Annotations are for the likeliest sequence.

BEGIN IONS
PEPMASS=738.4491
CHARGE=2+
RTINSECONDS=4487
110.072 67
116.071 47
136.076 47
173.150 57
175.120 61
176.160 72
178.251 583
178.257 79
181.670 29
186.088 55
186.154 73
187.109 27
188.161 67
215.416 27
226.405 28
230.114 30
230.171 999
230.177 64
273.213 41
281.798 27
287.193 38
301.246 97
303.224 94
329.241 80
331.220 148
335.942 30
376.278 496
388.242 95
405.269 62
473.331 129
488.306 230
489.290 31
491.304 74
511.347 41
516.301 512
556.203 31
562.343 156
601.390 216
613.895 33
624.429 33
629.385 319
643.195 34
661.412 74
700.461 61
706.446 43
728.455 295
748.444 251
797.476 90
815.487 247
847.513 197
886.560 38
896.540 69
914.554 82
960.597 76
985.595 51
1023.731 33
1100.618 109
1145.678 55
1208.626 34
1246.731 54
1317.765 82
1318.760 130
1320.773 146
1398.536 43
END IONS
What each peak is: 376.278 (y1), 491.304 (y2), 562.343 (y3), 661.412 (y4), 748.444 (y5), 847.513 (y6), 960.597 (y7), 1145.678 (y9), 331.220 (b1), 388.242 (b2), 516.301 (b3), 629.385 (b4), 728.455 (b5), 815.487 (b6), 914.554 (b7), 985.595 (b8), 1100.618 (b9), 797.476 (b6-18), 896.540 (b7-18), 303.224 (a1), 488.306 (a3), 601.390 (a4), 700.461 (a5), 886.560 (a7), 186.088 (internal GQ), 187.109 (internal VS), 230.171 (tag ion)
Call: (tmt)-TGQIVSVADK(tmt) [99%]
PTMs: a TMT 6/10/11-plex tag on the N-terminus and a TMT 6/10/11-plex tag on K10
Mass error: +5.1 ppm
Matched intensity: 66%
Source protein: Glycine--tRNA ligase beta subunit (glyS, B8FUJ0)
Residues: 448-457
Organism: Desulfitobacterium hafniense
Observed mass: 1474.884 Da
Termini: one end was not made by the enzyme
Order not fixed by the main ion series: none

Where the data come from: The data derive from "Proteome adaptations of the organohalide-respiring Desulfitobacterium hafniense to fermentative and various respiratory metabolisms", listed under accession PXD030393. Taxonomy: Desulfitobacterium hafniense DCB-2. Sample details: strain: DCB-2; material: cells; extract: OFF-Gel peptide fraction; fraction: 07. Proteins were cut into peptides with trypsin. Which instrument and fragmentation? Orbitrap Fusion Lumos and HCD.